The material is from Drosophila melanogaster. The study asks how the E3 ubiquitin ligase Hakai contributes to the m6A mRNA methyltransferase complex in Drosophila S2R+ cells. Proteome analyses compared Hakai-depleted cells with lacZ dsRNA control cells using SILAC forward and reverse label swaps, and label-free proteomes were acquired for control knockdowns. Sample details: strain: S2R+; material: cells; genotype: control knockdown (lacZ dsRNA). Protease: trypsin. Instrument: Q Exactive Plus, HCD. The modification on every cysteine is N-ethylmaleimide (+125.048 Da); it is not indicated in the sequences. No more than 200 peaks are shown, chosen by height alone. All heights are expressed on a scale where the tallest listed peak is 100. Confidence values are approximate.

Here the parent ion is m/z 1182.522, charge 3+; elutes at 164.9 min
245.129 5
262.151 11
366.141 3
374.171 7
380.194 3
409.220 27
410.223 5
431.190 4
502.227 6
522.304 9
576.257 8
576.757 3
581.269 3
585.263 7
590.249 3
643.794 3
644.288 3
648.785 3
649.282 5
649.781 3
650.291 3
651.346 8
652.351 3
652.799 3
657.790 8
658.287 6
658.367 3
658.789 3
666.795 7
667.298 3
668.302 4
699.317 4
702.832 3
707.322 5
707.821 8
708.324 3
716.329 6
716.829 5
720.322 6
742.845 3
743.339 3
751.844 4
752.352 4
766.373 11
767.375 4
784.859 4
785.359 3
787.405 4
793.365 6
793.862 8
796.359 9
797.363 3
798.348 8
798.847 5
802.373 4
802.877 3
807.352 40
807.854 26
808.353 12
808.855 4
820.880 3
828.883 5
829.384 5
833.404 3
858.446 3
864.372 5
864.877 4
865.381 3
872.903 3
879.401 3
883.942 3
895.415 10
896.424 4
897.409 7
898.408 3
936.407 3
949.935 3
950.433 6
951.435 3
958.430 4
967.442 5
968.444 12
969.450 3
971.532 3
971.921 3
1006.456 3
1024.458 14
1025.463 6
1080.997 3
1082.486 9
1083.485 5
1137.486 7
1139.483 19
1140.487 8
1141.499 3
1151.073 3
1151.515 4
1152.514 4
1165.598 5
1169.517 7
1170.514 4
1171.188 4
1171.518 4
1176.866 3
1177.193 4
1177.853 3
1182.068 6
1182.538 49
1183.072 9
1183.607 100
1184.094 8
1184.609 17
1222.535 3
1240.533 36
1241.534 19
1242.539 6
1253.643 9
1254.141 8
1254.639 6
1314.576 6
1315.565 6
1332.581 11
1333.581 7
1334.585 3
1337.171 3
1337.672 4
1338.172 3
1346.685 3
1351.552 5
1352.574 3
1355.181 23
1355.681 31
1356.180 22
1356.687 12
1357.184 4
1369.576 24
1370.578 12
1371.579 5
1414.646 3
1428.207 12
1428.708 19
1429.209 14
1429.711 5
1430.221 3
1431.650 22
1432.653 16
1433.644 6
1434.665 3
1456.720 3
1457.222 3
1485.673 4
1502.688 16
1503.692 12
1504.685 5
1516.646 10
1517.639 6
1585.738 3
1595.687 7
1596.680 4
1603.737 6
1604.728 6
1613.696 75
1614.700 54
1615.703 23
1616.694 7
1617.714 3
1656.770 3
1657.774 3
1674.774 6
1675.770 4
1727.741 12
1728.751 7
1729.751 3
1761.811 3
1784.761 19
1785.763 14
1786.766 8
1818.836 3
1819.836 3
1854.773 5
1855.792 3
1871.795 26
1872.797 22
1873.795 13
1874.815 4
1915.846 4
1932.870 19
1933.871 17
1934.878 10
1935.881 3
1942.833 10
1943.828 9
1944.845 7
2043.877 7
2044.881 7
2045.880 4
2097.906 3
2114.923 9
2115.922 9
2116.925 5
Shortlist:
1) IEHNSSGATANSYVATASGNPFETDEEDEIFSR 99%
Calculated monoisotopic mass: 3544.5502 Da | Share of listed intensity explained: 68% | Bond coverage: 27 of 32 | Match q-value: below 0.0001 | Taxon: Drosophila melanogaster
What each peak is:
internal PF 245.129
y2 262.151
internal PFE 374.171
b3 380.194
y3 409.220
y3 M+1 410.223
y4 522.304
b12-H2O²⁺ 576.257
b12-H2O²⁺ M+1 576.757
b5 581.269
b12²⁺ 585.263
internal PFETD 590.249
y5 651.346
y5 M+1 652.351
b13-H2O²⁺ 657.790
b13-H2O²⁺ M+1 658.287
b13-H2O²⁺ M+2 658.789
b13²⁺ 666.795
b13²⁺ M+1 667.298
b6 668.302
b14-NH3²⁺ 707.821
b14-NH3²⁺ M+1 708.324
b14²⁺ 716.329
b14²⁺ M+1 716.829
b15-H2O²⁺ 742.845
b15²⁺ 751.844
b15²⁺ M+1 752.352
y6 766.373
y6 M+1 767.375
b16-H2O²⁺ 793.365
b16-NH3²⁺ 793.862
b8 796.359
b8 M+1 797.363
y13-H2O²⁺ 798.348
y13-H2O²⁺ M+1 798.847
b16²⁺ 802.373
b16²⁺ M+1 802.877
y13²⁺ 807.352
y13²⁺ M+1 807.854
y13²⁺ M+2 808.353
y13²⁺ M+3 808.855
b17-H2O²⁺ 828.883
b17-H2O²⁺ M+1 829.384
y14²⁺ 864.372
y14²⁺ M+1 864.877
y14²⁺ M+2 865.381
b9-H2O 879.401
y7 895.415
y7 M+1 896.424
b9 897.409
b9 M+1 898.408
y16²⁺ 936.407
b10-H2O 950.433
b10-H2O M+1 951.435
b20-NH3²⁺ 958.430
b10 968.444
b10 M+1 969.450
y17²⁺ 971.921
y8-H2O 1006.456
y8 1024.458
y8 M+1 1025.463
b11 1082.486
b11 M+1 1083.485
y9 1139.483
y9 M+1 1140.487
y9 M+2 1141.499
b12-H2O 1151.515
b12-H2O M+1 1152.514
b12 1169.517
b12 M+1 1170.514
b12 M+2 1171.518
y10 1240.533
y10 M+1 1241.534
y10 M+2 1242.539
b13-H2O 1314.576
b13 1332.581
b13 M+1 1333.581
b13 M+2 1334.585
y11 1369.576
y11 M+1 1370.578
y11 M+2 1371.579
b14 1431.650
b14 M+1 1432.653
b14 M+2 1433.644
b15-NH3 1485.673
b15 1502.688
b15 M+1 1503.692
b15 M+2 1504.685
y12 1516.646
y12 M+1 1517.639
b16-H2O 1585.738
y13-H2O 1595.687
y13-H2O M+1 1596.680
b16 1603.737
b16 M+1 1604.728
y13 1613.696
y13 M+1 1614.700
y13 M+2 1615.703
y13 M+3 1616.694
b17-H2O 1656.770
b17-H2O M+1 1657.774
b17 1674.774
b17 M+1 1675.770
y14 1727.741
y14 M+1 1728.751
y14 M+2 1729.751
b18 1761.811
y15 1784.761
y15 M+1 1785.763
y15 M+2 1786.766
b19 1818.836
b19 M+1 1819.836
y16-NH3 1854.773
y16 1871.795
y16 M+1 1872.797
y16 M+2 1873.795
b20-NH3 1915.846
b20 1932.870
b20 M+1 1933.871
b20 M+2 1934.878
b20 M+3 1935.881
y17 1942.833
y17 M+1 1943.828
y17 M+2 1944.845
y18 2043.877
y18 M+1 2044.881
y18 M+2 2045.880
y19-NH3 2097.906
y19 2114.923
y19 M+1 2115.922
y19 M+2 2116.925